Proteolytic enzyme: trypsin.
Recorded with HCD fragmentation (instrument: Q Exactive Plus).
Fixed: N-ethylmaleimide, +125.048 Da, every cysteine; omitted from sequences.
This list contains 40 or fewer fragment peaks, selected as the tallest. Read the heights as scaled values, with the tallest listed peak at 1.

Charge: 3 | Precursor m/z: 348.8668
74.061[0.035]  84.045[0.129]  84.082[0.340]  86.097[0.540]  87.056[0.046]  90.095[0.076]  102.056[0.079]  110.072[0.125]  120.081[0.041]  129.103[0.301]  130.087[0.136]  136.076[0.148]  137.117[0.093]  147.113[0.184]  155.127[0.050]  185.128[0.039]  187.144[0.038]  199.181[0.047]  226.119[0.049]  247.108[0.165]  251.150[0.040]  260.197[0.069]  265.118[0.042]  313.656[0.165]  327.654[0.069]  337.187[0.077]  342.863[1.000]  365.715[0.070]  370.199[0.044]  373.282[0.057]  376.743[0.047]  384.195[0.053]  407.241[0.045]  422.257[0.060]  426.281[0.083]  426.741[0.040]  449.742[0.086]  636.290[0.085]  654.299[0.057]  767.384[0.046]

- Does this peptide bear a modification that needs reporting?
  No, there is none to report.

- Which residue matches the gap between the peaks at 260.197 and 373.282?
  Gap 113.085: leucine or isoleucine (L/I), residue mass 113.084.

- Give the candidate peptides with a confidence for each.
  {"EYNKHLLK": "98%"}

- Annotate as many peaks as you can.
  {"342.863": "precursor-H2O+++", "86.097": "imm L/I", "84.082": "imm K-NH3", "129.103": "y1-H2O", "147.113": "y1", "136.076": "imm Y", "130.087": "y1-NH3", "84.045": "imm E-H2O", "110.072": "imm H", "449.742": "b7++", "102.056": "a1", "260.197": "y2", "327.654": "b5-H2O++", "373.282": "y3", "654.299": "b5-H2O", "384.195": "b6-H2O++", "376.743": "y6++", "87.056": "imm N", "767.384": "b6-H2O", "265.118": "a2", "251.150": "internal HL", "187.144": "y3++", "74.061": "y1++"}